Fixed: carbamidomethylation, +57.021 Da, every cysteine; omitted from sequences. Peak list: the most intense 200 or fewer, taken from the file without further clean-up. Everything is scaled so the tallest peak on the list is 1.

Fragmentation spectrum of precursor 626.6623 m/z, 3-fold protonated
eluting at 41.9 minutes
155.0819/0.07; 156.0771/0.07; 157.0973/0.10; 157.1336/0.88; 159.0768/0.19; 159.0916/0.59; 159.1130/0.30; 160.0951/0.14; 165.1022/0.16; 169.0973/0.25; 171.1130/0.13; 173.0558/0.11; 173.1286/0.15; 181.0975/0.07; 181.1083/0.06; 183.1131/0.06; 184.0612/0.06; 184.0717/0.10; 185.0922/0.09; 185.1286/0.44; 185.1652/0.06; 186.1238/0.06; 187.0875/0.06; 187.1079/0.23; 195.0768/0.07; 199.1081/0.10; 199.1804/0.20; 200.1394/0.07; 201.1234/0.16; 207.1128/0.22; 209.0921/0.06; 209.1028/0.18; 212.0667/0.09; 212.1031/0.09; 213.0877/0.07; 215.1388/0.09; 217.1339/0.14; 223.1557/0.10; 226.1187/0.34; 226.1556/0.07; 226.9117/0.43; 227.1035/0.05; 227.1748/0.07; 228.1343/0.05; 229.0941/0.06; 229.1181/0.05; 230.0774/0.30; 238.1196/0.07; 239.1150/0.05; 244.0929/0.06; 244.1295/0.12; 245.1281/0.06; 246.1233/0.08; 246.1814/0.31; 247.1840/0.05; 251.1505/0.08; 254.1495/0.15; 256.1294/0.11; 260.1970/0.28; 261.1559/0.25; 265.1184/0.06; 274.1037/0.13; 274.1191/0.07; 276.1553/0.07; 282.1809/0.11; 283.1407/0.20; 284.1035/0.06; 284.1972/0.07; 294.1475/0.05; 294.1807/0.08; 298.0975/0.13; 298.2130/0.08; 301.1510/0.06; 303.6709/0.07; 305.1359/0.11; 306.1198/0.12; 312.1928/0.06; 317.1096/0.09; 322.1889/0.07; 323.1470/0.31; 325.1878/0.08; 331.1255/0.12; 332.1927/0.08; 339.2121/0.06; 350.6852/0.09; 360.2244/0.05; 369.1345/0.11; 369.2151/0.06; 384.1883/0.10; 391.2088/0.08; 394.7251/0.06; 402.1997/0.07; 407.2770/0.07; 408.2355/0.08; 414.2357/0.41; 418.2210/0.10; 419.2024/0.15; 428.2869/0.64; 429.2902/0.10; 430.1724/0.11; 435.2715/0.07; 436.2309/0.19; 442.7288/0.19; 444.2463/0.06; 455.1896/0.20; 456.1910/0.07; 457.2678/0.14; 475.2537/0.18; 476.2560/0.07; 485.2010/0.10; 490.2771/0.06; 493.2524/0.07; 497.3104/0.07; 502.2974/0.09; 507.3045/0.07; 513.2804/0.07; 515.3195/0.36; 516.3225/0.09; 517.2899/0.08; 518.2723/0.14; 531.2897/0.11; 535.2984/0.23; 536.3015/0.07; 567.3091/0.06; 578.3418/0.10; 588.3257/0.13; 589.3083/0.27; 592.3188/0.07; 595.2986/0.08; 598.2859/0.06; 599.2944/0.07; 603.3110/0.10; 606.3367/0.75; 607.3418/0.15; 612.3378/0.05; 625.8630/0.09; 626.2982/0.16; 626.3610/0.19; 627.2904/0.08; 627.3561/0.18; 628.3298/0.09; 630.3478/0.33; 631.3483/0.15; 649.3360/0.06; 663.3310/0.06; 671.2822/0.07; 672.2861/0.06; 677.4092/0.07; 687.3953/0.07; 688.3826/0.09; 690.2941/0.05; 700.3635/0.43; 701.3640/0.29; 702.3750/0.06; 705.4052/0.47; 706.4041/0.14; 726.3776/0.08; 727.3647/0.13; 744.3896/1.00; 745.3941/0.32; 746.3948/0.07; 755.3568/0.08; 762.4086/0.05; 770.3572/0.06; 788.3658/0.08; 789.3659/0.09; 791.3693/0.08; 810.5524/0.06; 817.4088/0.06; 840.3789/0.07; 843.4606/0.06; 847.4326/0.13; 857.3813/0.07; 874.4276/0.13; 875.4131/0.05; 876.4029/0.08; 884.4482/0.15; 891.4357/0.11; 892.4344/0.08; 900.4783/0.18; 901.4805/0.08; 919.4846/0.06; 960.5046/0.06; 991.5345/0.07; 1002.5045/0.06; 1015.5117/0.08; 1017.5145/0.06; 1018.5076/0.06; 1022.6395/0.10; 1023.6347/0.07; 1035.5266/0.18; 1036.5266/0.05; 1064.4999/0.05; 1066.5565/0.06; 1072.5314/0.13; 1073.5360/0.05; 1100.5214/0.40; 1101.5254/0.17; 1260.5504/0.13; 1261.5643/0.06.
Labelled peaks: 260.1970 is y2, 428.2869 is y4, 515.3195 is y5, 630.3478 is y6, 744.3896 is y7, 843.4606 is y8, 900.4783 is y9, 1015.5117 is y10, 1072.5314 is y11, 323.1470 is b3, 436.2309 is b4, 535.2984 is b5, 606.3367 is b6, 303.6709 is b6^2, 705.4052 is b7, 1035.5266 is b11, 497.3104 is y5-H2O, 612.3378 is y6-H2O, 726.3776 is y7-H2O, 727.3647 is y7-NH3, 305.1359 is b3-H2O, 306.1198 is b3-NH3, 418.2210 is b4-H2O, 419.2024 is b4-NH3, 517.2899 is b5-H2O, 588.3257 is b6-H2O, 589.3083 is b6-NH3, 687.3953 is b7-H2O, 688.3826 is b7-NH3, 394.7251 is b8-H2O^2, 1017.5145 is b11-H2O, 408.2355 is a4, 507.3045 is a5, 578.3418 is a6, 677.4092 is a7, 230.0774 is GDG internal, 238.1196 is SPA-H2O internal, 256.1294 is SPA internal, 274.1037 is TGD internal, 282.1809 is PAL internal, 284.1972 is IVA internal, 317.1096 is NDS internal, 331.1255 is TGDG internal, 369.2151 is SPAL internal, 429.2902 is y4 M+1, 516.3225 is y5 M+1, 536.3015 is b5 M+1, 607.3418 is b6 M+1, 631.3483 is y6 M+1, 706.4041 is b7 M+1, 745.3941 is y7 M+1, 746.3948 is y7 M+2, 901.4805 is y9 M+1, 1036.5266 is b11 M+1, 1073.5360 is y11 M+1
ID: QGHIVAVTGDGVNDSPALK
Match probability: 99%
Molecular formula: C80H132N24O28; Mass error: +0.4 ppm; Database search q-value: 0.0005; Stretches of unproven order: Q1-H3, P16-A17, L18-K19

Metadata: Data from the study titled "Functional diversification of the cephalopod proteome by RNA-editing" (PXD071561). The sample comes from Doryteuthis pealeii. Proteins were cut into peptides with trypsin. Mass spectrometer Orbitrap Exploris 480, fragmentation HCD.